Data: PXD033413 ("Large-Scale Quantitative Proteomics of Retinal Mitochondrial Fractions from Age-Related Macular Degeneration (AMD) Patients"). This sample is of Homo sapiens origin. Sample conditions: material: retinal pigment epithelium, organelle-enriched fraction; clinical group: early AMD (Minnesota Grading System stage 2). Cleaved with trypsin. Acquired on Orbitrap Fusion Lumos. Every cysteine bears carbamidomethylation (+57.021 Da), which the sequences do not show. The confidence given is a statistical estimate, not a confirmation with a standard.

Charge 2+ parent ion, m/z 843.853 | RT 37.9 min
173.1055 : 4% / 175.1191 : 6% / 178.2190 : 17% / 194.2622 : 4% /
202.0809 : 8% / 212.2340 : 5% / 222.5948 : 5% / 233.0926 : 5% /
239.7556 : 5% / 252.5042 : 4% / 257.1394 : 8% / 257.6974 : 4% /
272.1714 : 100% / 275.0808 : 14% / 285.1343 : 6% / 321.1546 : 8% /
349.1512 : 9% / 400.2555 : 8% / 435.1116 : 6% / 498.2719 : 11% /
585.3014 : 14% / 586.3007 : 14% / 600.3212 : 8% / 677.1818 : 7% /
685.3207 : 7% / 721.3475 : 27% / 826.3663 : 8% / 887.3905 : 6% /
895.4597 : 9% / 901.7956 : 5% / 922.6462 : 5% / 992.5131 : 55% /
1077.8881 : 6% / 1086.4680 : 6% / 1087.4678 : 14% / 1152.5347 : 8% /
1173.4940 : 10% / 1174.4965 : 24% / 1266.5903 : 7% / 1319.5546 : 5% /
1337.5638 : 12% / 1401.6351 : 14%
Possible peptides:
1. EMCNCPPLSNPDPR 0.99
Modifications: only the fixed ones
Monoisotopic mass: 1685.6960 Da
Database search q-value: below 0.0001
Source protein: Metalloendopeptidase OMA1, mitochondrial (OMA1, Q96E52)
Organism: Homo sapiens
Stretches of unproven order: E1-C3, P7-L8, S9-D12
Fragment assignments: 175.1191 [y1] | 272.1714 [y2] | 685.3207 [y6] | 895.4597 [y8] | 992.5131 [y9] | 1152.5347 [y10] | 1266.5903 [y11] | 677.1818 [b5-H2O] | 233.0926 [a2] | 275.0808 [CN internal] | 435.1116 [CNC internal]
Probably mixed in: SGGFYSAEDADSPPER/2 at m/z 842.86, with 202.0809 [b3] | 349.1512 [b4] | 585.3014 [y5] | 1086.4680 [y10] | 1173.4940 [y11]